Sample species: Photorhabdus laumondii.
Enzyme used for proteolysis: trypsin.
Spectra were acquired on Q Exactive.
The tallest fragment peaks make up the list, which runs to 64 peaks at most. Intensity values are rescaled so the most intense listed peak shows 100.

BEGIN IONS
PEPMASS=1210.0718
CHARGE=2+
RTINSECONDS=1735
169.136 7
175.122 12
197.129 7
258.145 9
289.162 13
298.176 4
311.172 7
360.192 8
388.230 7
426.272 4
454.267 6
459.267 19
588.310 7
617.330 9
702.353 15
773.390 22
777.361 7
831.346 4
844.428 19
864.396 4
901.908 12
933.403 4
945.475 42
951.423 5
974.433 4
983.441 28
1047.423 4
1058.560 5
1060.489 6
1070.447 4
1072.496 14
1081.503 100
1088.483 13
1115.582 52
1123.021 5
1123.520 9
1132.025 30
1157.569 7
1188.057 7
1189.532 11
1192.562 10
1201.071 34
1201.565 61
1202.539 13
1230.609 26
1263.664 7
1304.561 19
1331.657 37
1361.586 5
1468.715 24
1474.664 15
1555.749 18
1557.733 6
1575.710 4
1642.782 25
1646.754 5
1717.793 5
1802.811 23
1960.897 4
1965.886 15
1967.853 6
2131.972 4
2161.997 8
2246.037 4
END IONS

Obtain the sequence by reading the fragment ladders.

The precursor, m/z 1210.0718 with charge state 2+, has neutral mass 2418.129 Da.

y fragments, read from the C-terminus, starting with one water and one proton (19.018):
y1 175.122: +156.104 = R
y2 289.162: +114.040 = N
y3 388.230: +99.068 = V
y4 459.267: +71.037 = A
y5 588.310: +129.043 = E
y6 702.353: +114.043 = N
y7 773.390: +71.037 = A
y8 844.428: +71.038 = A
y9 945.475: +101.047 = T
y10 1058.560: +113.085 = L/I
y11 1115.582: +57.022 = G
y12 1230.609: +115.027 = D
y13 1331.657: +101.048 = T
y14 1468.715: +137.058 = H
y15 1555.749: +87.034 = S
y16 1642.782: +87.033 = S
y17 1802.811: +160.029 = C(+57.02)
y18 1965.886: +163.075 = Y
y20 2161.997: +196.111 = a gap that could be P + V
MH+ - last y ion: 257.14 = a gap that could be E + K, or R + T

b series read N-terminus first; origin at a proton (1.007):
b ion 258.145: +257.138 = a gap that could be E + K, or R + T
b ion 454.267: +196.122 = a gap that could be P + V
b ion 617.330: +163.063 = Y
b ion 777.361: +160.031 = C(+57.02)
b ion 864.396: +87.035 = S
b ion 951.423: +87.027 = S
b ion 1088.483: +137.060 = H
b ion 1189.532: +101.049 = T
b ion 1304.561: +115.029 = D
b ion 1361.586: +57.025 = G
b ion 1474.664: +113.078 = L/I
b ion 1575.710: +101.046 = T
b ion 1646.754: +71.044 = A
b ion 1717.793: +71.039 = A

The steps fix <gap 257.138><gap 196.122>YC(+57.02)SSHTDGLTAANEAVNR, where a mass stands for residues that they leave open. Any L could be I.

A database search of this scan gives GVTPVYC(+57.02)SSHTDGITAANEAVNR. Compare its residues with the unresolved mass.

- GVT: calculated 257.138, observed 257.138
- PV: calculated 196.121, observed 196.122
The peptide's calculated mass is 2418.123 Da.

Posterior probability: 0.99
Marked peaks: 175.122 y1; 289.162 y2; 388.230 y3; 459.267 y4; 588.310 y5; 702.353 y6; 773.390 y7; 844.428 y8; 945.475 y9; 1058.560 y10; 1115.582 y11; 1230.609 y12; 1331.657 y13; 1468.715 y14; 1555.749 y15; 1642.782 y16; 1802.811 y17; 901.908 y17 2+; 1965.886 y18; 983.441 y18 2+; 2161.997 y20; 1081.503 y20 2+; 1132.025 y21 2+; 258.145 b3; 454.267 b5; 617.330 b6; 777.361 b7; 864.396 b8; 951.423 b9; 1088.483 b10; 1189.532 b11; 1304.561 b12; 1361.586 b13; 1474.664 b14; 1575.710 b15; 1646.754 b16; 1717.793 b17; 1123.021 b22 2+; 974.433 y18-H2O 2+; 1072.496 y20-H2O 2+; 1123.520 y21-NH3 2+; 426.272 a5; 1060.489 a10; 1201.071 prec-H2O 2+; 1201.565 prec-NH3 2+; 169.136 internal PV-CO; 197.129 internal PV; 298.176 internal VTP; 360.192 internal PVY